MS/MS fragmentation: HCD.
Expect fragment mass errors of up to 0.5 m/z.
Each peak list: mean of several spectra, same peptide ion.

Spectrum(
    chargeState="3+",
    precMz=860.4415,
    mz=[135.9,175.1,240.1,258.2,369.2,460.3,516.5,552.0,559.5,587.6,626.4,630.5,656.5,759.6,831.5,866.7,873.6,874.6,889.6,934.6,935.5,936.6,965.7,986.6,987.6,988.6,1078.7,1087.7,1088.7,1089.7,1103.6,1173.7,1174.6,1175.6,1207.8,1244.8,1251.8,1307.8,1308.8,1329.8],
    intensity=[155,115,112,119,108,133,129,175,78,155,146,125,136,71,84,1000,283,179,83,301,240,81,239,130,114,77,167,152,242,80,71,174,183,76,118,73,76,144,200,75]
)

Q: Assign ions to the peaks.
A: b8 = 934.6; y8 = 873.6; y8+i = 874.6; b10^2 = 552.0; b11 = 1173.7; b11^2 = 587.6; y10 = 1087.7; y12 = 1307.8; b13-18^2 = 656.5; y4 = 460.3; y9 = 986.6; b9^2 = 516.5; y6 = 630.5; y1 = 175.1; y5 = 559.5; b13 = 1329.8; a12 = 1244.8; y7 = 759.6

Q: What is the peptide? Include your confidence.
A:
#1 DFLRTEGDPAAVGYTINEAVALTR: 99%

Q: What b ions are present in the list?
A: b8, b9, b10, b11 and b13.

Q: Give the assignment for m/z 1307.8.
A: m/z 1307.8, ion y12, the last 12 residues (GYTINEAVALTR), charge 1+.